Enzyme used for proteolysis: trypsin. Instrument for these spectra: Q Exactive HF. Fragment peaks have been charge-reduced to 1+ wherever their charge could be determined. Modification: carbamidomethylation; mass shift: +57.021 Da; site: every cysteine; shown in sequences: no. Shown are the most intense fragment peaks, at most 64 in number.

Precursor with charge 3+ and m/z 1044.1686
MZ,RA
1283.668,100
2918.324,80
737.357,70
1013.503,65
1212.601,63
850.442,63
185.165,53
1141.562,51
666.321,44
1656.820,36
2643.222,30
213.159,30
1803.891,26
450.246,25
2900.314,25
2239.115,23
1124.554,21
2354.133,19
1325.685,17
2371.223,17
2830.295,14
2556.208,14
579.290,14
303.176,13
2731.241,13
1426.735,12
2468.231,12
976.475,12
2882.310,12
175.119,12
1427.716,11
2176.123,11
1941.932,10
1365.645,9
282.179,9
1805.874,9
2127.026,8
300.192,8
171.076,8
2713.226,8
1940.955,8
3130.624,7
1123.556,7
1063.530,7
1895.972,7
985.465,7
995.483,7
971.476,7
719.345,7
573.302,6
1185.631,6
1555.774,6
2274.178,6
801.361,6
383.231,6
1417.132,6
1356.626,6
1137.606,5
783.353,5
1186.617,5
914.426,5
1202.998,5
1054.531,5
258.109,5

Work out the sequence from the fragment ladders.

From precursor m/z 1044.1686 and charge 3+, the neutral mass comes to 3129.484 Da.

y ladder (C-terminus first), start = water + proton (19.018):
y1 175.119: +156.101 = R
y2 303.176: +128.057 = Q
y3 450.246: +147.070 = F
y4 579.290: +129.044 = E
y5 666.321: +87.031 = S
y6 737.357: +71.036 = A
y7 850.442: +113.085 = L/I
y8 1013.503: +163.061 = Y
y9 1141.562: +128.059 = Q
y10 1212.601: +71.039 = A
y11 1325.685: +113.084 = L/I
y12 1426.735: +101.050 = T
y13 1555.774: +129.039 = E
y14 1656.820: +101.046 = T
y15 1803.891: +147.071 = F
y16 1940.955: +137.064 = H
y ion 2239.115: +298.160 = a stretch of undetermined residues
y ion 2354.133: +115.018 = D
y ion 2556.208: +202.075 = a mass that would fit A + M, or D + S
y ion 2643.222: +87.014 = S
y ion 2918.324: +275.102 = a mass that would fit M(+15.99) + Q
Whole peptide (MH+) minus the last y ion: 212.17 = a mass that would fit L/I + V

Series: b; read from: N-terminus; start: a proton (1.007):
b2 213.159: +212.152 = a mass that would fit L/I + V
b3 300.192: +87.033 = S

From b 300.192, y 2643.222 and the neutral mass: 188.08 = a mass that would fit S + T

So far the sequence reads {212.152}S{188.08}S{202.075}D{298.160}HFTETLAQYLASEFQR, with masses in place of the unread parts. L stands for leucine or isoleucine, which have the same mass.

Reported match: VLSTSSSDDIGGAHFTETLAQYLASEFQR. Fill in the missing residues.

VL weighs 212.152, for the gap of 212.152.
TS weighs 188.080, for the gap of 188.08.
SD weighs 202.059, for the gap of 202.075.
IGGA weighs 298.164, for the gap of 298.160.
The peptide's calculated mass is 3129.489 Da.

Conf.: 99%
Ions assigned: 175.119: y1 | 185.165: a2 | 213.159: b2 | 282.179: b3-H2O | 300.192: b3 | 303.176: y2 | 383.231: b4-H2O | 450.246: y3 | 579.290: y4 | 666.321: y5 | 719.345: y6-H2O | 737.357: y6 | 850.442: y7 | 995.483: b20^2 | 1013.503: y8 | 1063.530: y19^2 | 1123.556: y9-H2O | 1141.562: y9 | 1212.601: y10 | 1325.685: y11 | 1356.626: y25-H2O^2 | 1365.645: y25^2 | 1426.735: y12 | 1555.774: y13 | 1656.820: y14 | 1803.891: y15 | 1940.955: y16 | 2239.115: y20 | 2354.133: y21 | 2556.208: y23 | 2643.222: y24 | 2713.226: y25-NH3 | 2900.314: y27-H2O | 2918.324: y27